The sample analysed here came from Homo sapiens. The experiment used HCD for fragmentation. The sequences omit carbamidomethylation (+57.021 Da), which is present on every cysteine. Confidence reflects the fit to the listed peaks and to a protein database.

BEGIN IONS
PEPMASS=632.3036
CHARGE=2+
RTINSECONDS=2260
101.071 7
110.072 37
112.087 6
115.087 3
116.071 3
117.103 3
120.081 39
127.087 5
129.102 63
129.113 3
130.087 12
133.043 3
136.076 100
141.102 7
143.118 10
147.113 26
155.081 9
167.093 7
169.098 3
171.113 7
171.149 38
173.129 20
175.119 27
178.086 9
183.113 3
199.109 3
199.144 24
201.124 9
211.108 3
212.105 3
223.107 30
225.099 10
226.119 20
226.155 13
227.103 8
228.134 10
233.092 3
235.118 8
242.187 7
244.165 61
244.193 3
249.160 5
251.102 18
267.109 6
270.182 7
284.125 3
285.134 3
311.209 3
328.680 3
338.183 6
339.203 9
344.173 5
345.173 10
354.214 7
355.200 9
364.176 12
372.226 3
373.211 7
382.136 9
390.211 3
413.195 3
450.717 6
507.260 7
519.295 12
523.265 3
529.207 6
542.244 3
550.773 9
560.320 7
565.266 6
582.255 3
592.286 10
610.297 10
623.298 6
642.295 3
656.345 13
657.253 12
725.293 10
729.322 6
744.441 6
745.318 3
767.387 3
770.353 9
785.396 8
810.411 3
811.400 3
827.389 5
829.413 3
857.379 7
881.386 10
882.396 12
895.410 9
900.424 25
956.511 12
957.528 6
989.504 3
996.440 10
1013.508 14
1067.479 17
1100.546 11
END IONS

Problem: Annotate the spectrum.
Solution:
y1 +K	147.113
y2 +P	244.165
y3 +Q	372.226
y4 +F	519.295
y5 +H	656.345
y5(2+)	328.680
y6 +E	785.396
y7 +D	900.424
y7(2+)	450.717
y8 +I	1013.508
y8(2+)	507.260
y9 +S	1100.546
y9(2+)	550.773
b2 +YS	251.102
b6	745.318
y1-18	129.102
y1-17	130.087
y2-18	226.155
y3-18	354.214
y3-17	355.200
y6-18	767.387
y7-18	882.396
b2-18	233.092
a2	223.107
precursor-18(2+)	623.298
int(SI-28)	173.129
int(SI-18)	183.113
int(SI)	201.124
int(QP)	226.119
int(EH)	267.109
int(HF)	285.134
int(DEH)	382.136
int(HFQ)	413.195
int(DEHF)	529.207
immonium Q	101.071
immonium H	110.072
immonium F	120.081
immonium Y	136.076

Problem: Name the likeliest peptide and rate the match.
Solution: YSIDEHFQPK (confidence 99%)

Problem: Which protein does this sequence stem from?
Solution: Prolyl 3-hydroxylase OGFOD1 (OGFOD1, Q8N543), residues 185 to 194.

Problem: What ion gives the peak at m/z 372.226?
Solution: The signal at m/z 372.226 is annotated y3: the last 3 residues (QPK), charge 1+.